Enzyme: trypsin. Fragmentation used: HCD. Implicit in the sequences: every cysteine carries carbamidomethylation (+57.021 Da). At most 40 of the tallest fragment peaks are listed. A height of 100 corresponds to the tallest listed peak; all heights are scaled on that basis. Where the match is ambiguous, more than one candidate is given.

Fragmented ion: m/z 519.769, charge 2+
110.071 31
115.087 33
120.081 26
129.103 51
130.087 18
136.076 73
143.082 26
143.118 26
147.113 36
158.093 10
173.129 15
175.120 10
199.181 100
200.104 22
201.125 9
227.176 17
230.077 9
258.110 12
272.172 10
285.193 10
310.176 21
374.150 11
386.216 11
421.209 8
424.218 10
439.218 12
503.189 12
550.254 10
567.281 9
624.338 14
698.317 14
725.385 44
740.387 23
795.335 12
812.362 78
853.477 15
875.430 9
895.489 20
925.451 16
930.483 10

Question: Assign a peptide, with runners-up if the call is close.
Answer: LINMQEYK
Assignment confidence: 99%
Close rivals: none

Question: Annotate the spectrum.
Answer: y1 = 147.113, y2 = 310.176, y3 = 439.218, y4 = 567.281, y5 = 698.317, y6 = 812.362, y7 = 925.451, b2 = 227.176, y1-H2O = 129.103, y1-NH3 = 130.087, y3-H2O = 421.209, y4-NH3 = 550.254, y6-NH3 = 795.335, a2 = 199.181, QE internal = 258.110, NMQ internal = 374.150, NMQE internal = 503.189, imm Y = 136.076
Likely interfering peptide: AAGITSLNYK [z=2] - b2 = 143.082, b3 = 200.104, y3 = 424.218, y5 = 624.338, y6 = 725.385, y8 = 895.489